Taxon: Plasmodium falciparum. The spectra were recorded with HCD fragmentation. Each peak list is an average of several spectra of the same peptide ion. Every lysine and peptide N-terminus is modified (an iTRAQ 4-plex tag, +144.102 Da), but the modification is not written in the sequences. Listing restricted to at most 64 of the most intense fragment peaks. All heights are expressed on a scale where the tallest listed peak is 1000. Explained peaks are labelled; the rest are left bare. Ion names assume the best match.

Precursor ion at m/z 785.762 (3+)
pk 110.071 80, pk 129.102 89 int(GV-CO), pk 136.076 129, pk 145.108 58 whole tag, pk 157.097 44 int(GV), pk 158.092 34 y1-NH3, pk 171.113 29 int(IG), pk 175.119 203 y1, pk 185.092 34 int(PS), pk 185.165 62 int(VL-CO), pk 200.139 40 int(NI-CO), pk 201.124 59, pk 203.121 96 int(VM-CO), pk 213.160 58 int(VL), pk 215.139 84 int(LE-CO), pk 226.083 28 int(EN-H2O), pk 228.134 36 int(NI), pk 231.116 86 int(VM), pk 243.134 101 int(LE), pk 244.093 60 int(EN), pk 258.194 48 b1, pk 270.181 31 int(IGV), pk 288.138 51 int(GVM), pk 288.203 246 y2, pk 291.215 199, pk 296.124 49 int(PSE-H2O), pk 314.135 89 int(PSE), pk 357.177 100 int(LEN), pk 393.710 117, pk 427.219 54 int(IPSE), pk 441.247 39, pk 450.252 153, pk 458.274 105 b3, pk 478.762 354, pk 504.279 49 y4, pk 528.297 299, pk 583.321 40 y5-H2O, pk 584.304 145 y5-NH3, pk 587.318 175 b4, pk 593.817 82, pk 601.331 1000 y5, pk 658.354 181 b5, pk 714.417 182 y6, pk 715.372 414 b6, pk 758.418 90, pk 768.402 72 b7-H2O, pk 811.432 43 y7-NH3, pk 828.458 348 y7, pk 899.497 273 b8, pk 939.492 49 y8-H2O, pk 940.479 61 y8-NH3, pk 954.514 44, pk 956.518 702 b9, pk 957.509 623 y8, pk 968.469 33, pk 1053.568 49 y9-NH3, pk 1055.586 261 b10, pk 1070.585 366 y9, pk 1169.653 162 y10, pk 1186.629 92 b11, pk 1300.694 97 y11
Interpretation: IAEEAGAIGVMVLENIPSELR, firm, 99%
Modified residues: only the fixed ones; Calculated monoisotopic mass: 2354.2637 Da; Explained intensity: 81%; Cleavages seen: 17 of 20; From protein: Pyridoxal 5'-phosphate synthase subunit Pdx1 (pdx1, C6KT50); Protein's organism: Plasmodium falciparum; Order taken from the database: A2-E3, A7-I8, S18-E19